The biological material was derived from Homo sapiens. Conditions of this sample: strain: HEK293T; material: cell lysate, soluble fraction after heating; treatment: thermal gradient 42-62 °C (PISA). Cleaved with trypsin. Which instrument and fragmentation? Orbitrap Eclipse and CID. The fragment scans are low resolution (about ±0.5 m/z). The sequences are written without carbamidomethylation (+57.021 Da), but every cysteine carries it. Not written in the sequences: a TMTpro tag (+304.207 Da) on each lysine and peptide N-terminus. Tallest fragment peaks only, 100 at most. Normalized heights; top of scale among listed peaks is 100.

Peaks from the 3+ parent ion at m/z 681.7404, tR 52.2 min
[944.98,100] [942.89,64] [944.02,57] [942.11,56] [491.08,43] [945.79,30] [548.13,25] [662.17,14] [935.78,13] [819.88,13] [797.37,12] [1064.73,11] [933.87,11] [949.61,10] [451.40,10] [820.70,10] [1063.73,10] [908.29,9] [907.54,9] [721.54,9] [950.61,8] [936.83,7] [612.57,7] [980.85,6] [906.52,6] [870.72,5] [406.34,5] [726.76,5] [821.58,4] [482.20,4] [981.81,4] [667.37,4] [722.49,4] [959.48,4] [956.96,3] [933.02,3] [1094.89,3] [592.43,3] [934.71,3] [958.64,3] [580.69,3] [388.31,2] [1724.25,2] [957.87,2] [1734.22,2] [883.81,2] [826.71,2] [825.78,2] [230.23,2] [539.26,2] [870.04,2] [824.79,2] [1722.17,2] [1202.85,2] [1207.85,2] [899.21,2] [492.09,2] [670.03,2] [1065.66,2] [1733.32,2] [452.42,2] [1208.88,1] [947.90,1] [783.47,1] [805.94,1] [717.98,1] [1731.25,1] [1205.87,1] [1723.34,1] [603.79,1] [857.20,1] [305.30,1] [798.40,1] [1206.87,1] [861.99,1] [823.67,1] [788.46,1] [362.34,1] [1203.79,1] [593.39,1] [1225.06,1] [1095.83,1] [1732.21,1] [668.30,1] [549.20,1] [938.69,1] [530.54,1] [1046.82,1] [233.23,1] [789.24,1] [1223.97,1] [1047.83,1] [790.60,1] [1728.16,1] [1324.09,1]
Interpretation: TWEVENPKK [very strong]
Mods: only the fixed ones | Formula: C75[13C]21H154N16[15N]6O25 | Species: Homo sapiens
Explained peaks: y3++ at 491.08; y4++ at 548.13; y6++ at 662.17; y8++ at 819.88; b8++ at 797.37; b5 at 949.61; y1 at 451.40; b6 at 1063.73; b3 at 721.54; b5 isotope at 950.61; y5++ at 612.57; y3 at 980.85; b1 at 406.34; y7++ at 726.76; y3 isotope at 981.81; b3 isotope at 722.49; y4 at 1094.89; b2 at 592.43; y2 at 883.81; y1 isotope at 452.42; b2 isotope at 593.39; y4 isotope at 1095.83